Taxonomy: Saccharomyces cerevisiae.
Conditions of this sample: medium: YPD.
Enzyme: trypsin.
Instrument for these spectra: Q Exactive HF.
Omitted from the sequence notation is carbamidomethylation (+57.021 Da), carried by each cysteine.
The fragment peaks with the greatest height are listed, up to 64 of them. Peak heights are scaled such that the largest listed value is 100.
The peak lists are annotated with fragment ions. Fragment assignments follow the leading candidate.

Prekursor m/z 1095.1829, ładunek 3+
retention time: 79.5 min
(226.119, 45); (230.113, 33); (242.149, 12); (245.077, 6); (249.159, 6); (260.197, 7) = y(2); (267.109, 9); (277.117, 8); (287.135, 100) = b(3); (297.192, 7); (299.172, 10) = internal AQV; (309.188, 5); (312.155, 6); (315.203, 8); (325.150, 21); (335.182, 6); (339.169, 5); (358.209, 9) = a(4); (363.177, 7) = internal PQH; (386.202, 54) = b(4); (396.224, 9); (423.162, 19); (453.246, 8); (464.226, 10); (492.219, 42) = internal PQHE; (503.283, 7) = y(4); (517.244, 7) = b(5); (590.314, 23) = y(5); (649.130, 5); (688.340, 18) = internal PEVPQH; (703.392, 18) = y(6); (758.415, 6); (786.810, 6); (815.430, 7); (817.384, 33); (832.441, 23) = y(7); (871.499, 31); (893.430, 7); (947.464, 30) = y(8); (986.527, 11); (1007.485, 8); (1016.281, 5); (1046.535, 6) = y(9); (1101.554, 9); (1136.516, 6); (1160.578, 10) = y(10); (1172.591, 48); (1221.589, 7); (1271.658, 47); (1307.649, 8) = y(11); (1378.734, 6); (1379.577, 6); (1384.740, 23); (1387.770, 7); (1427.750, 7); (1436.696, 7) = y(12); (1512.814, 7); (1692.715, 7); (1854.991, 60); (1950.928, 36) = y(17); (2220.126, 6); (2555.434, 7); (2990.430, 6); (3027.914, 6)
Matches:
- SAQVMPEVPQHEPSTTQEFNVDELSNELK | almost certain, 99%
Monoisotopic mass: 3282.5351 Da
Precursor error: -2.5 ppm
Bond coverage: 14 of 28
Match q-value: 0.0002
Protein: Reticulon-like protein 1 (RTN1, Q04947)
Protein's organism: Saccharomyces cerevisiae
Peptide ends: one end was not made by the enzyme